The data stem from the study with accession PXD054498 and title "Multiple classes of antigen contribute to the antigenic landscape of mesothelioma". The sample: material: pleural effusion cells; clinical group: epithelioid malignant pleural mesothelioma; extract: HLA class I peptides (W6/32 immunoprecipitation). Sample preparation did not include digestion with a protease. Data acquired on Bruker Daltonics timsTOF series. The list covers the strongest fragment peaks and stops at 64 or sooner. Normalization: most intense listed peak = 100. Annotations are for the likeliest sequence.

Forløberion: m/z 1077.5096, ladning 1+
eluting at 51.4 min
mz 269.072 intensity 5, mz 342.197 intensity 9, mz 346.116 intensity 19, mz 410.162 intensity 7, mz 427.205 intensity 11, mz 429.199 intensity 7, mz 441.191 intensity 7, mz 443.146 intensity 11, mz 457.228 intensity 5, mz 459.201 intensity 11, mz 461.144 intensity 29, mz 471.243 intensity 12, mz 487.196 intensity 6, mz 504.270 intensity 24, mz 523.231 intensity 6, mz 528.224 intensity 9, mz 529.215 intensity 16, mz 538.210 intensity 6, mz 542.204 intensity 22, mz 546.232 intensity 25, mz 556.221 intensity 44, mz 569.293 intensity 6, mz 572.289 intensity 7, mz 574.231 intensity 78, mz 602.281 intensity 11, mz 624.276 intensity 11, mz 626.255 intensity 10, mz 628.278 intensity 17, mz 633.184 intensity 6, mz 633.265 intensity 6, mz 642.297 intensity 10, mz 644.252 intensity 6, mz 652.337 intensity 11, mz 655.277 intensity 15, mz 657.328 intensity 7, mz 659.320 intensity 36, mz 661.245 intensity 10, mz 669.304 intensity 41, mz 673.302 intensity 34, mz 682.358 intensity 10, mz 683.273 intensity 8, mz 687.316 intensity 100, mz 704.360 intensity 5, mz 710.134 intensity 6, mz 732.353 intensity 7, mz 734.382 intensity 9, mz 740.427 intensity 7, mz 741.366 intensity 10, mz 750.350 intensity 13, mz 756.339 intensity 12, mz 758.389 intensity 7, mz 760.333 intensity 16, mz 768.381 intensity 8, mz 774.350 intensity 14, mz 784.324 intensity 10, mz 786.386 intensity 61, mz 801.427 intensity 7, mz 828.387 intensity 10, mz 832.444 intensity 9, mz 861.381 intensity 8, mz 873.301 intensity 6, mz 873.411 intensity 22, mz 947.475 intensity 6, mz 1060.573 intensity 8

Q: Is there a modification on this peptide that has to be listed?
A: Nope.

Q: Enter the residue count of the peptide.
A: 9 residues long.

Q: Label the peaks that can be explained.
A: 504.270: y4; 346.116: b3; 461.144: b4; 574.231: b5; 687.316: b6; 786.386: b7; 873.411: b8; 443.146: b4-H2O; 556.221: b5-H2O; 669.304: b6-H2O; 768.381: b7-H2O; 546.232: a5; 659.320: a6; 758.389: a7; 342.197: internal-DLL; 471.243: internal-EDLL; 487.196: internal-EEDL

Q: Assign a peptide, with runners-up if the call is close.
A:
* SEEDLLVSW (0.99)

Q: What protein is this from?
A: Tight junction-associated protein 1 (TJAP1, Q5JTD0), residues 406 to 414.

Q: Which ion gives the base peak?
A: The peak at m/z 687.316 is the ion b6, which here means the first 6 residues (SEEDLL), charge 1+.

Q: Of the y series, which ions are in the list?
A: y4.